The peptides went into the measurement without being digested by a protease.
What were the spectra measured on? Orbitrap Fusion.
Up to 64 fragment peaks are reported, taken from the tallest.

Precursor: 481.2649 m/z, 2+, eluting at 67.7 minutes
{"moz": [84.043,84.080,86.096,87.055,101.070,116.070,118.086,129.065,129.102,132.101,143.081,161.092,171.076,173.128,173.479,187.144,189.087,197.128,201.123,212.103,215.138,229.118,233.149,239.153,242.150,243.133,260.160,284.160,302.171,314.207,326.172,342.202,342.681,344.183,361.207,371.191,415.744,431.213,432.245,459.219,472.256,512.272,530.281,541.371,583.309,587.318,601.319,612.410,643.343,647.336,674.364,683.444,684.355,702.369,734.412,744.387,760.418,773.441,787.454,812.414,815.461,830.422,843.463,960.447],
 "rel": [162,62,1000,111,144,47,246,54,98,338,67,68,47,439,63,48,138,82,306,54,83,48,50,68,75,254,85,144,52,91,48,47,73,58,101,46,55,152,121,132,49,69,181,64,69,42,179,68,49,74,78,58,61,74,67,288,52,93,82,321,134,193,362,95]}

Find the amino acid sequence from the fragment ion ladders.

The neutral mass is 960.515 Da for the 2+ precursor at m/z 481.2649.

y-ion ladder, read starting at the C-terminus, from H2O plus a proton (19.018):
y1 132.101: +113.083 = L/I
y2 260.160: +128.059 = Q
y3 361.207: +101.047 = T
y4 432.245: +71.038 = A
y 773.441: +341.196 = an unassigned stretch
Delta mass, final y ion to intact peptide (MH+): 188.08 = a gap that fits G + M, or S + T (order open)

b ladder, starting at 1.007 for a proton, read from the N-terminus:
b2 189.087: +188.080 = a gap that fits G + M, or S + T (order open)
b3 302.171: +113.084 = L/I
b4 431.213: +129.042 = E
b5 530.281: +99.068 = V
b6 601.319: +71.038 = A
b7 702.369: +101.050 = T
b8 830.422: +128.053 = Q
From the last b ion to the whole peptide (MH+, less water): 113.09 = L/I

Partial sequence: (188.080 Da)LEVATQL. Leu and Ile weigh the same, so both are written L.

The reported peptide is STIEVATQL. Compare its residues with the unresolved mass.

188.080: ST, 188.080 by calculation
Its calculated mass is 960.513 Da, and the precursor gives 960.515.

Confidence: 0.99
Ion assignments:
84.04	Imm-E-H2O
86.10	Imm-L/I
101.07	Imm-Q
132.10	y1
161.09	a2
171.08	b2-H2O
187.14	internal TI-CO
189.09	b2
197.13	internal TI-H2O
215.14	internal TI
229.12	internal EV
242.15	y2-H2O
243.13	y2-NH3
260.16	y2
284.16	b3-H2O
302.17	b3
342.20	internal IEV
344.18	y3-NH3
361.21	y3
431.21	b4
432.25	y4
472.26	precursor-H2O++
512.27	b5-H2O
530.28	b5
583.31	b6-H2O
601.32	b6
684.36	b7-H2O
702.37	b7
773.44	y7
812.41	b8-H2O
830.42	b8
Probably co-isolated: SLISTQNVV/2 at m/z 480.77, with y1 118.09, b2 201.12, b3 314.21, y6 647.34, b7 744.39, y7 760.42, b8 843.46